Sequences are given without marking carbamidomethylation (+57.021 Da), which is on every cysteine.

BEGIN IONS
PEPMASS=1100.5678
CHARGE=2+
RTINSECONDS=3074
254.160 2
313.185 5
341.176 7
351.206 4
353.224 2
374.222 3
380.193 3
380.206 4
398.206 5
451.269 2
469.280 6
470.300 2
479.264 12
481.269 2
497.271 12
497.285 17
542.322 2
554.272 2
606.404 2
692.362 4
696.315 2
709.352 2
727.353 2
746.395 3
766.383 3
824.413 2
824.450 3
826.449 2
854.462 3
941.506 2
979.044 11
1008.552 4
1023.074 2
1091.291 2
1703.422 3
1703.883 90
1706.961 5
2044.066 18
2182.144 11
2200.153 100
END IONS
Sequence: GVSGPVPN(deam)GPTLDIASSLYQAR (highly likely, 90%)
Elemental formula: C96H154N26O33
Share of listed intensity explained: 45%
Bonds covered: 7 of 21
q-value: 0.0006
Precursor neutral mass: 2199.121 Da
Fragment matches:
351.206 int GPVP
380.193 b5-H2O
398.206 b5
469.280 a6
479.264 b6-H2O
497.271 b6
709.352 b8
746.395 y14++
766.383 b9
824.413 y7
941.506 y18-H2O++
1008.552 y9
1703.883 y16
2044.066 y20

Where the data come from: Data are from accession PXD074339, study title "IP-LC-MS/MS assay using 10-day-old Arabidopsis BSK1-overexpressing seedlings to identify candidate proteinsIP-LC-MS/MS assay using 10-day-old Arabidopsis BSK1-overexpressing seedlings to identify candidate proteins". Sampled organism(s): Arabidopsis thaliana. Conditions of this sample: material: seedlings; time: 10 days; extract: anti-GFP immunoprecipitation. For digestion, trypsin was used. Spectra from timsTOF Pro, fragmentation method CID.